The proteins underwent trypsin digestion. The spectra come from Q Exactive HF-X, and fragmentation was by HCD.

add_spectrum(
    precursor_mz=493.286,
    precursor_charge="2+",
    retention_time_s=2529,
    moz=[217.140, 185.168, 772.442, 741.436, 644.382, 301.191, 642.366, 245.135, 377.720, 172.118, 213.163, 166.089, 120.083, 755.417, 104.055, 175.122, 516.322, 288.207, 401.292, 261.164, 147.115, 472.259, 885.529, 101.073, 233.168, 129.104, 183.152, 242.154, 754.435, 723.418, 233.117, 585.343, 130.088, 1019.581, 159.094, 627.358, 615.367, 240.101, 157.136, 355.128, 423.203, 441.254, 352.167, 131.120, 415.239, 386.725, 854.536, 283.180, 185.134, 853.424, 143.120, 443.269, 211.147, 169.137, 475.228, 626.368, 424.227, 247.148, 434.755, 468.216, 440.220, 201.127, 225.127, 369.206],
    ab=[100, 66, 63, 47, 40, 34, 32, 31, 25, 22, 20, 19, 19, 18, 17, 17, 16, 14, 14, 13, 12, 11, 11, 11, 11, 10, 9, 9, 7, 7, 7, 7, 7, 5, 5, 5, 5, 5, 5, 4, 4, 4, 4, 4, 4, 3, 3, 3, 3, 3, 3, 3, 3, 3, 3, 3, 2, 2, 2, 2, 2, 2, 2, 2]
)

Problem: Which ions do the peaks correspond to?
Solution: y1 = 147.115; y3 = 301.191; y4 = 415.239; y5 = 472.259; y6 = 585.343; y7 = 642.366; y8 = 741.436; b2 = 245.135; y1-H2O = 129.104; y1-NH3 = 130.088; y3-H2O = 283.180; a2 = 217.140; immonium M = 104.055

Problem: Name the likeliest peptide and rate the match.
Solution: MIVGLGNPGK - 0.99

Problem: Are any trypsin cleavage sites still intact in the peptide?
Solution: No missed cleavages.

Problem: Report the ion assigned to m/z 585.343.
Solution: The signal at m/z 585.343 corresponds to y6, namely the last 6 residues (LGNPGK), charge 1+.